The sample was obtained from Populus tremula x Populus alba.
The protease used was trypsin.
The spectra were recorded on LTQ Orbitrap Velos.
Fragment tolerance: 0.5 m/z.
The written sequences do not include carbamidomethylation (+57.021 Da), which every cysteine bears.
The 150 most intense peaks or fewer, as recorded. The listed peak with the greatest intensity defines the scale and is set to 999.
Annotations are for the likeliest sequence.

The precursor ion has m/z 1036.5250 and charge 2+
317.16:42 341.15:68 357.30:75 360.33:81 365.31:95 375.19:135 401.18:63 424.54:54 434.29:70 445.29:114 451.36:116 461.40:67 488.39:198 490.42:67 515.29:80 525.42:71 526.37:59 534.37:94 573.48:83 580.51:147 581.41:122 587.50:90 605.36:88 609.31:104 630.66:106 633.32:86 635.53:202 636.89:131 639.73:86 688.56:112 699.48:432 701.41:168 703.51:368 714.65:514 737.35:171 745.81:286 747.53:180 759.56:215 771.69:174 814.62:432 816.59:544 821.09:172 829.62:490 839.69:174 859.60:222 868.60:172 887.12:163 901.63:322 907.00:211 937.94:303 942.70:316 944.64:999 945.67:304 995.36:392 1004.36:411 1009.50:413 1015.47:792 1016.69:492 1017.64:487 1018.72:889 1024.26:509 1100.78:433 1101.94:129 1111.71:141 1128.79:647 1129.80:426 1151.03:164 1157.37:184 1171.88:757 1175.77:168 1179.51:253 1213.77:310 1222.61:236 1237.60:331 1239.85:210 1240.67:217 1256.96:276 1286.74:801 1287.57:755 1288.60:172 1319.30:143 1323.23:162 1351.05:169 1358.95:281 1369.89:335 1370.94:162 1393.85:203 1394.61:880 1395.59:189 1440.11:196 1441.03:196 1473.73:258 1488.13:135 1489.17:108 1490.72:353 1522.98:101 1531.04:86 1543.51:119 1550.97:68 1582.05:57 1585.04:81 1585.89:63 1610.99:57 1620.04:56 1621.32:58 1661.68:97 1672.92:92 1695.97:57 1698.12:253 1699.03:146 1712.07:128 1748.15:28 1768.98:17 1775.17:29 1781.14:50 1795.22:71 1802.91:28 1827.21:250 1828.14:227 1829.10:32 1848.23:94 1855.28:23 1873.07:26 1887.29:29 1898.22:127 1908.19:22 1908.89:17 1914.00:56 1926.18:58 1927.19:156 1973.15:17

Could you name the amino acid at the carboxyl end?
That is lysine (K).

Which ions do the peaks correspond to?
y8 or b8 944.64
y9 1015.47
y10 1128.79
b7 816.59
y6 714.65
y7 829.62
y10 iso1 1129.80
b6 703.51
y12 1369.89
b12 1358.95
b15 1698.12
y4 488.39
y12 iso1 1370.94
b15 iso1 1699.03
b10-17 or y10-17 1111.71
b14 1585.04
y3-18 357.30
b14 iso1 1585.89
b17 1926.18
b17-18 1908.19

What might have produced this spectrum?
DM(+15.99)VDLLLQLADDPELEVK
Confidence in the match: 0.99
Other contenders: n/a

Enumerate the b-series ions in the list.
b6, b7, b12, b14, b15 and b17.